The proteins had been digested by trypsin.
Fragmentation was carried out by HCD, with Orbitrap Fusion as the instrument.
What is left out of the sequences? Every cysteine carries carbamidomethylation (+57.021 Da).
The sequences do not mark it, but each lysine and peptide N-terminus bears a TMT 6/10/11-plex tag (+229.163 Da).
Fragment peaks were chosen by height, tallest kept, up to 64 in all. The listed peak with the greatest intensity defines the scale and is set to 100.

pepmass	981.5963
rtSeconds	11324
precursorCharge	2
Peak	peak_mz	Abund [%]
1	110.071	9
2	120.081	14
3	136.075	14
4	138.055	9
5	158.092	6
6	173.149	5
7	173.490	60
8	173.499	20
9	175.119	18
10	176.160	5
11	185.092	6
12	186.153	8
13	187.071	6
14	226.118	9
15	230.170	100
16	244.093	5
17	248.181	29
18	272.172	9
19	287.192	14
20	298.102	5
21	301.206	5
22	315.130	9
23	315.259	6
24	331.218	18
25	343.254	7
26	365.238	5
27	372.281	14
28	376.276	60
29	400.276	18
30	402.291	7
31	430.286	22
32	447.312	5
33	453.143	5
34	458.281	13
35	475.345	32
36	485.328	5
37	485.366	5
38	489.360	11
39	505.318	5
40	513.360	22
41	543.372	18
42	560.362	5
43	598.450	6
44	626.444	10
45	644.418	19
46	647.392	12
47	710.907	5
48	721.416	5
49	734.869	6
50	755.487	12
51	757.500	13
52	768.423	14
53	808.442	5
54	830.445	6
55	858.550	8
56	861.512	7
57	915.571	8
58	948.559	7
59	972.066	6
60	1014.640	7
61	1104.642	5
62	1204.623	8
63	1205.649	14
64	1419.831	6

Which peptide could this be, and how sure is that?
#1 TVLTLTGVSTLGDVK, near certain

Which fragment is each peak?
- 230.170: intact tag
- 331.218: b1
- 376.276: y1
- 402.291: a2
- 430.286: b2
- 475.345: y2
- 543.372: b3
- 644.418: b4
- 647.392: y4
- 757.500: b5
- 858.550: b6
- 915.571: b7
- 948.559: y7
- 1014.640: b8
- 1104.642: y9
- 1419.831: y12

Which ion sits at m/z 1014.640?
The m/z 1014.640 peak is b8, meaning the first 8 residues (TVLTLTGV), charge 1+.